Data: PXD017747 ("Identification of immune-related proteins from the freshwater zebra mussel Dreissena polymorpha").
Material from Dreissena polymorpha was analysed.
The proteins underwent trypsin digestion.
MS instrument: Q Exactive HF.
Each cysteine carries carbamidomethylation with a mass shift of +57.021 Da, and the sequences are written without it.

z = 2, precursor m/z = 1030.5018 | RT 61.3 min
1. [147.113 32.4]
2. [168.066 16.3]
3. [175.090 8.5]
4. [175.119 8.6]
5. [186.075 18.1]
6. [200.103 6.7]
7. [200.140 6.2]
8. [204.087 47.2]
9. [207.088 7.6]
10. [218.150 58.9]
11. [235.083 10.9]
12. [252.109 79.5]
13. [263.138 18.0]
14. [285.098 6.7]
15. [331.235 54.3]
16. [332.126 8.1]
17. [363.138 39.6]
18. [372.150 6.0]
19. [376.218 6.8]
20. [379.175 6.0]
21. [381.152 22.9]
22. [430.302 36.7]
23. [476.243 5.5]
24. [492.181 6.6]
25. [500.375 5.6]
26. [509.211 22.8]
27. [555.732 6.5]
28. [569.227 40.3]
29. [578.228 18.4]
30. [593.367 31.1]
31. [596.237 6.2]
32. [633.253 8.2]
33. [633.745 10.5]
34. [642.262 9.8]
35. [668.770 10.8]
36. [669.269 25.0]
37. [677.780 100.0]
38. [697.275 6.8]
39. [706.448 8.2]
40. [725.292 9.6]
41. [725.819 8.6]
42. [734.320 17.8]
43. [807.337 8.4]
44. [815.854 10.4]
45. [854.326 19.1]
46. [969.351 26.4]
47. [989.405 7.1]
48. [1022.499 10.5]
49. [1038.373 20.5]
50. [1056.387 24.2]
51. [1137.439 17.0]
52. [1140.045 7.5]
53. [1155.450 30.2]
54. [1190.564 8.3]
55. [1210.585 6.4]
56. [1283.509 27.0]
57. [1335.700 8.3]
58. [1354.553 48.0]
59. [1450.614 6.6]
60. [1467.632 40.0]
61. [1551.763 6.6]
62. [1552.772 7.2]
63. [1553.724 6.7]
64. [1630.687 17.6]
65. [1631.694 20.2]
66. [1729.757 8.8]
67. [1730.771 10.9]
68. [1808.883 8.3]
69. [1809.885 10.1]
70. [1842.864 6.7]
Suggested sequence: HNEQSEEDSVQALYVIAK
Certainty: very strong
Could also be: n/a
Elemental formula: C88H138N24O33
Theoretical neutral mass: 2058.9858 Da
Error: +1.6 ppm
Share of listed intensity explained: 84%
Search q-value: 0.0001
Source protein: Uncharacterized protein (DPMN_083583, A0A9D3YCU6)
Position in protein: 122-139
Taxon: Dreissena polymorpha
Observed mass: 2058.989 Da
Order not shown by the fragments: H1-N2
Identified fragments: b(12)(2+) at 677.780 | b(2) at 252.109 | y(2) at 218.150 | y(3) at 331.235 | b(12) at 1354.553 | b(10)-H2O(2+) at 569.227 | b(13) at 1467.632 | b(3)-H2O at 363.138 | y(4) at 430.302 | y(1) at 147.113 | y(5) at 593.367 | b(10) at 1155.450 | b(11) at 1283.509 | b(8) at 969.351 | b(12)-NH3(2+) at 669.269 | b(9) at 1056.387 | b(3) at 381.152 | b(4) at 509.211 | b(9)-H2O at 1038.373 | b(14) M+1 at 1631.694 | b(7) at 854.326 | b(10)(2+) at 578.228 | YV internal at 263.138 | b(13)(2+) at 734.320 | b(14) at 1630.687 | b(10)-H2O at 1137.439 | b(15) M+1 at 1730.771 | b(2)-NH3 at 235.083 | b(12)-H2O(2+) at 668.770 | b(11)-NH3(2+) at 633.745 | b(14)(2+) at 815.854 | y(16) M+1 at 1809.885 | b(11)(2+) at 642.262 | b(6) at 725.292 | b(15) at 1729.757 | b(13)-NH3(2+) at 725.819 | b(14)-NH3(2+) at 807.337 | y(12) at 1335.700 | y(16) at 1808.883 | b(11)-H2O(2+) at 633.253 | y(6) at 706.448 | y(14) M+1 at 1552.772 | b(16) at 1842.864 | QA internal at 200.103 | b(4)-NH3 at 492.181 | b(13)-NH3 at 1450.614 | y(14) at 1551.763 | b(5) at 596.237 | y(2)-H2O at 200.140 | NEQ internal at 372.150